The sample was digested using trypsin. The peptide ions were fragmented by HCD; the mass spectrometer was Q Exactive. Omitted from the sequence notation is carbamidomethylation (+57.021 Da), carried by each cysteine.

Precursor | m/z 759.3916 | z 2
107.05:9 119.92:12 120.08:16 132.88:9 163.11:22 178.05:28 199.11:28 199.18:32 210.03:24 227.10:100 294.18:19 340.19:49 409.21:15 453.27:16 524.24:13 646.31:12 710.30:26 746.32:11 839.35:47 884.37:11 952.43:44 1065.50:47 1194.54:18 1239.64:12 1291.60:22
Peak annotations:
immonium F	120.08
internal PE-28	199.11
a_2	199.18
internal PE	227.10
y_2	294.18
internal LPE	340.19
y_3	409.21
b_4	453.27
y_4	524.24
y_11(2+)	646.31
y_6	710.30
y_7	839.35
y_8	952.43
y_9	1065.50
y_10	1194.54
y_11	1291.60
Peptide candidates:
- LLPEIIEADDDFK (firm, 99%)
Molecular formula: C69H108N14O24 | Calculated mass: 1516.7661 Da | Backbone bonds with an ion: 9 of 12 | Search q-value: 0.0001 | Precursor neutral mass: 1516.769 Da